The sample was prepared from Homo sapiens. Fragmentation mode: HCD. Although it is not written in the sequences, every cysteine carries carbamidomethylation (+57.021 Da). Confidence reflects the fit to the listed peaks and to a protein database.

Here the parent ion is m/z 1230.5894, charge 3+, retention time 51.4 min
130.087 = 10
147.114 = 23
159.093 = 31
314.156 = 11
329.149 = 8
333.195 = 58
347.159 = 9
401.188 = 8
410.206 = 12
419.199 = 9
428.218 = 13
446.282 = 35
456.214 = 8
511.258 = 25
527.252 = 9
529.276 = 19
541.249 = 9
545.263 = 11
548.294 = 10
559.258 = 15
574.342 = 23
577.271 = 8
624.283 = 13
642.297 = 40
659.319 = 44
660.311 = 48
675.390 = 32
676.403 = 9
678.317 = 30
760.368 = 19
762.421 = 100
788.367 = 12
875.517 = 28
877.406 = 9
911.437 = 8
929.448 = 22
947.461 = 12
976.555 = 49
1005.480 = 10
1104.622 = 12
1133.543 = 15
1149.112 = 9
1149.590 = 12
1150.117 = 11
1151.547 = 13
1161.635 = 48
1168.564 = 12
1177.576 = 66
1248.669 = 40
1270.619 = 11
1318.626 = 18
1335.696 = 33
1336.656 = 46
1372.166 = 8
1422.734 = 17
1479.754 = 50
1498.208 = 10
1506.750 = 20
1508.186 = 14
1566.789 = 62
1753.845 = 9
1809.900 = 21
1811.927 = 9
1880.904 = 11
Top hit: MSISSATPTAGFGQPSSTTAGWSGSSSGQTLSTQLWK, probability 99%
Mods: none
Formula: C158H245N43O57S
Precursor mass error: +4.0 ppm
Share of listed intensity explained: 72%
From protein: Stromal membrane-associated protein 1 (SMAP1, Q8IYB5)
Organism: Homo sapiens
Precursor neutral mass: 3688.746 Da
Stretches of unproven order: M1-S4, S5-A6, P8-A10, G11-F12, G13-Q14, P15-A20, G21-W22
Fragment ions: 130.087: y1-NH3; 147.114: y1; 159.093: immonium W; 314.156: b3-H2O; 333.195: y2; 347.159: internal SSAT; 401.188: b4-H2O; 419.199: b4; 446.282: y3; 545.263: internal PSSTTA; 559.258: b6-H2O; 574.342: y4; 577.271: b6; 660.311: b7-H2O; 675.390: y5; 678.317: b7; 762.421: y6; 875.517: y7; 929.448: b10-H2O; 947.461: b10; 976.555: y8; 1104.622: y9; 1133.543: b12-H2O; 1151.547: b12; 1161.635: y10; 1168.564: y23-H2O^2+; 1177.576: y23^2+; 1248.669: y11; 1318.626: b14-H2O; 1335.696: y12; 1372.166: y27^2+; 1422.734: y13; 1479.754: y14; 1498.208: y30-NH3^2+; 1506.750: y30^2+; 1566.789: y15; 1809.900: y17; 1880.904: b20